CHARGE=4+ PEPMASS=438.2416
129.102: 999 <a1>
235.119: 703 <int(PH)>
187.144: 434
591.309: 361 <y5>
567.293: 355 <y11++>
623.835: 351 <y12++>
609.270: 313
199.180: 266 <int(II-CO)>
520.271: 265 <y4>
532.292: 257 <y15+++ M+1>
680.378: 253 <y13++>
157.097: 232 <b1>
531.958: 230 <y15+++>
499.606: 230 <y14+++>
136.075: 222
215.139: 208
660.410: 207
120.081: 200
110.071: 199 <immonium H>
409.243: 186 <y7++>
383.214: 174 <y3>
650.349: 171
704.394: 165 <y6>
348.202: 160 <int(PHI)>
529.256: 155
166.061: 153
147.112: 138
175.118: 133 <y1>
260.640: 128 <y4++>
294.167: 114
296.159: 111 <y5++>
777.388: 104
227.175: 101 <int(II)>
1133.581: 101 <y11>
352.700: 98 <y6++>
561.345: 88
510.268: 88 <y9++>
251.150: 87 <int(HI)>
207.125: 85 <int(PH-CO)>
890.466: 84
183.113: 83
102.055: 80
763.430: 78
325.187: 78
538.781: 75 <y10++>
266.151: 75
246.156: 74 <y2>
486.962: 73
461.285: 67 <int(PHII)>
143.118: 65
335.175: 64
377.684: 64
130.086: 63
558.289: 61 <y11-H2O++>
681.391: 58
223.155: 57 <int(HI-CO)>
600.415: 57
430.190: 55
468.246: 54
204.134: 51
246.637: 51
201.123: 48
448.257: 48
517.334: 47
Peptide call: [Carbamyl]-LPHIIGGSDLIAHHAR [0.99]
Modified residues: carbamylation on the N-terminus
Elemental formula: C77H124N26O21
Monoisotopic mass: 1748.9434 Da
Share of listed intensity explained: 64%
Organism: Homo sapiens
Neutral mass: 1748.937 Da

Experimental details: Species: Homo sapiens. Recorded for this sample: material: cell line; strain: 59M. Peptides were generated by digestion with trypsin. The data were collected using HCD fragmentation.